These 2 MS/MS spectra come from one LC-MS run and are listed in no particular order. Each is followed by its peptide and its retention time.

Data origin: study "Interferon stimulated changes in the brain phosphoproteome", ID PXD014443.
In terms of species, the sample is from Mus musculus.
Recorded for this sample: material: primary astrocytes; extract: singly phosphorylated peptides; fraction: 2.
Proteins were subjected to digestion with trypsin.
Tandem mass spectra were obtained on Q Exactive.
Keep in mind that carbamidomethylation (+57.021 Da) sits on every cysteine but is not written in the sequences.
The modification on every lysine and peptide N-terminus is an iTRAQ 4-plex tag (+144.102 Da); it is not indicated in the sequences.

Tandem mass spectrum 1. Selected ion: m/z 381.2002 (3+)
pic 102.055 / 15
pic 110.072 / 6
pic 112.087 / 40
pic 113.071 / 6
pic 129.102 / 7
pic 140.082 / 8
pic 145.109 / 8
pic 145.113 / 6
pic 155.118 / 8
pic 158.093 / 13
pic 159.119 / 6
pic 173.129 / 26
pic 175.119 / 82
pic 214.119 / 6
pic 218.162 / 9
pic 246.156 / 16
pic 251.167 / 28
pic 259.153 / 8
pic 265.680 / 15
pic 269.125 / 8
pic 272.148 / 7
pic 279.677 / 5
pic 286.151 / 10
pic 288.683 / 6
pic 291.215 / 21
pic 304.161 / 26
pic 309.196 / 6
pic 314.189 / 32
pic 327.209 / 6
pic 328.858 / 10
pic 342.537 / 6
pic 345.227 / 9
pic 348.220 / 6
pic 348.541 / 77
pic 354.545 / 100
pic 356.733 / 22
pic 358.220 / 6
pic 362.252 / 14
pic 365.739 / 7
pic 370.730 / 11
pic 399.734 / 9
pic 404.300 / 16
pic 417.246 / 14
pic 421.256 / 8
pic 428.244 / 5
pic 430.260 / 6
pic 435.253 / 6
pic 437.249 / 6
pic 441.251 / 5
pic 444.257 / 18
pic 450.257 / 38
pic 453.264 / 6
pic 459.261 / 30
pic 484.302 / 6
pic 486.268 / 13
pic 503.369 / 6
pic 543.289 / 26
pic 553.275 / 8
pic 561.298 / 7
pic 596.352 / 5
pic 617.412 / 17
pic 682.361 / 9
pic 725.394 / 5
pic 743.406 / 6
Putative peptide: TVRGS[+79.9663]LER
Probability correct: 99%
What each peak is:
175.119 → y1 +R
304.161 → y2 +E
417.246 → y3 +L
246.156 → b1 +T
345.227 → b2 +V
251.167 → b3(2+) +R
279.677 → b4(2+) +G
158.093 → y1-17
286.151 → y2-18
486.268 → y4-98
543.289 → y5-98
272.148 → y5-98(2+)
399.734 → y7-98(2+)
484.302 → b3-17
314.189 → b5-98(2+)
370.730 → b6-98(2+)
435.253 → b7-98(2+)
218.162 → a1
348.541 → precursor-98(3+)
102.055 → E immonium
112.087 → R-17 immonium
145.109 → cleaved tag
Recorded at 46.1 min

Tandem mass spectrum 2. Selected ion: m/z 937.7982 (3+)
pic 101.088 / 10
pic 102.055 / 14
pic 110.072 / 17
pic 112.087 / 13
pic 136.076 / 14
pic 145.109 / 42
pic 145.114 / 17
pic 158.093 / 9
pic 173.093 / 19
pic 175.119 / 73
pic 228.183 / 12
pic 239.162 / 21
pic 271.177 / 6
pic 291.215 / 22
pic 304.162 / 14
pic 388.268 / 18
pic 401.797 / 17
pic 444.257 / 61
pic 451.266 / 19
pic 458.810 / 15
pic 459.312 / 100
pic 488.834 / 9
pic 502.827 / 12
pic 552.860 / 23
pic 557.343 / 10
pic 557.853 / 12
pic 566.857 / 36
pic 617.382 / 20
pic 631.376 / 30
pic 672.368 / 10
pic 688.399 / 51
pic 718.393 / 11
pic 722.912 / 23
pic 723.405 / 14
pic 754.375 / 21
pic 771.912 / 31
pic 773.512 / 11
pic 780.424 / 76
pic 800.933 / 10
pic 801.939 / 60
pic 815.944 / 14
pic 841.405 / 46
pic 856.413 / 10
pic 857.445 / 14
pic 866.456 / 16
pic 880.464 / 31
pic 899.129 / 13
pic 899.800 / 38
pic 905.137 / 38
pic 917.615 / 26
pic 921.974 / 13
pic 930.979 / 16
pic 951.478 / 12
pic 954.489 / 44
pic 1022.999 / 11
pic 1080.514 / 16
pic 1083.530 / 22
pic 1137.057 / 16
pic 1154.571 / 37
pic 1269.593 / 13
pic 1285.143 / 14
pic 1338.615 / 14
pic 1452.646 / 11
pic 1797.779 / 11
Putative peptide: LKKDSQENS[+79.9663]DAELSSSEYIR
Probability correct: 99%
What each peak is:
175.119 → y1 +R
451.266 → y3 +YI
754.375 → y6 +SSE
841.405 → y7 +S
954.489 → y8 +L
1083.530 → y9 +E
1154.571 → y10 +A
1269.593 → y11 +D
401.797 → b3(2+) +LKK
917.615 → b4 +D
459.312 → b4(2+)
502.827 → b5(2+) +S
566.857 → b6(2+) +Q
631.376 → b7(2+) +E
688.399 → b8(2+) +N
158.093 → y1-17
271.177 → y2-17
1338.615 → y12-98
557.853 → b6-18(2+)
722.912 → b9-98(2+)
780.424 → b10-98(2+)
815.944 → b11-98(2+)
856.413 → b11-17(2+)
880.464 → b12-98(2+)
905.137 → precursor-98(3+)
102.055 → E immonium
112.087 → R-17 immonium
136.076 → Y immonium
145.109 → cleaved tag
Recorded at 80.9 min